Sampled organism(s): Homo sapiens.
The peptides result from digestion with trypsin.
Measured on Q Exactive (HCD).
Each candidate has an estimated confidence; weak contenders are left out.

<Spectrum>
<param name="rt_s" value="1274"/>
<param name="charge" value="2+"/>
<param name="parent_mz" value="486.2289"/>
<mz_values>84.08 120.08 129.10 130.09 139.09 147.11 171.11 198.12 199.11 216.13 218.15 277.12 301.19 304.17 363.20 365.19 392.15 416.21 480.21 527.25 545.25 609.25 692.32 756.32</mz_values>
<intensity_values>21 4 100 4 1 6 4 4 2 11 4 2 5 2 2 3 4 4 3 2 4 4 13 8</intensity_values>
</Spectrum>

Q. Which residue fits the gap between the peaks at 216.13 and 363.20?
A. Subtraction gives 147.07, which matches the residue mass of phenylalanine (F) (147.07).

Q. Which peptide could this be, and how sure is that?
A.
  SKFEDM[+15.9949]AK [0.95]

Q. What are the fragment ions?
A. 129.10 -> y1-H2O | 84.08 -> imm(K-NH3) | 692.32 -> y6-CH4SO | 216.13 -> b2 | 756.32 -> y6 | 147.11 -> y1 | 301.19 -> y3-CH4SO | 198.12 -> b2-H2O | 120.08 -> imm(F) | 416.21 -> y4-CH4SO | 218.15 -> y2 | 609.25 -> y5 | 130.09 -> y1-NH3 | 365.19 -> y3 | 480.21 -> y4 | 199.11 -> b2-NH3 | 363.20 -> b3

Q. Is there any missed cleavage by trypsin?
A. The sequence shows 1: after K2.

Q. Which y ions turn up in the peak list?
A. y1, y2, y3, y4, y5 and y6.

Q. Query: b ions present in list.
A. b2 and b3.

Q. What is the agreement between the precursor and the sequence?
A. Calculation gives m/z 486.2288, hence an error of +0.3 ppm.